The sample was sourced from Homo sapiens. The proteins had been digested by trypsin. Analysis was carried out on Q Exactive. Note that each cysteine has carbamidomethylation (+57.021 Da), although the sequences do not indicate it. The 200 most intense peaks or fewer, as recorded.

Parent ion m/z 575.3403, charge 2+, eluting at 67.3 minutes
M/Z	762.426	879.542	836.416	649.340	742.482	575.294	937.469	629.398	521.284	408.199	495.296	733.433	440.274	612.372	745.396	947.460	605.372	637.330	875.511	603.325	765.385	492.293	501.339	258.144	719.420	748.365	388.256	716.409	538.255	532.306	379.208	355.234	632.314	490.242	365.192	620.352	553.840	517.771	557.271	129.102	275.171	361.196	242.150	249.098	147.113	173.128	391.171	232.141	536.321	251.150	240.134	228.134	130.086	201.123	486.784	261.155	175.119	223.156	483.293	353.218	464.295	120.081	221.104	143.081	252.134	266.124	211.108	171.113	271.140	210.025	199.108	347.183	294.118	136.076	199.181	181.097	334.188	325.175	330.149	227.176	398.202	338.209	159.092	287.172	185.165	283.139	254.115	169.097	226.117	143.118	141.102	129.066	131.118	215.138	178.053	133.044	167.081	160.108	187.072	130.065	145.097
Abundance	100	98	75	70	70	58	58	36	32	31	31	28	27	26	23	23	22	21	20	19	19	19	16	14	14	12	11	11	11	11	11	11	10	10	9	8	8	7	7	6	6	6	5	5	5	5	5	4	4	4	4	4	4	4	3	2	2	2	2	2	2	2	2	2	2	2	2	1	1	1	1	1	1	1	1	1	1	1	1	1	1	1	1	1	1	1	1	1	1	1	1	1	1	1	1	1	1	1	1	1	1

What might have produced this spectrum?
[+43.0058]-VQHIQLLQK - fairly confident

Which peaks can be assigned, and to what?
y1-H2O (129.102) | y1-NH3 (130.086) | b1 (143.081) | y1 (147.113) | LL-CO internal (199.181) | HI-CO internal (223.156) | LL internal (227.176) | IQ internal (242.150) | HI internal (251.150) | b2-NH3 (254.115) | y2-NH3 (258.144) | QH internal (266.124) | b2 (271.140) | y2 (275.171) | b5^2 (325.175) | IQL internal (355.234) | QHI internal (379.208) | y3 (388.256) | b3-NH3 (391.171) | b3 (408.199) | y7^2 (440.274) | QLLQ internal (483.293) | HIQL internal (492.293) | y4 (501.339) | b4 (521.284) | y5-NH3 (612.372) | y5 (629.398) | b5-NH3 (632.314) | b5 (649.340) | y6 (742.482) | b6-NH3 (745.396) | b6 (762.426) | b7 (875.511) | y7 (879.542)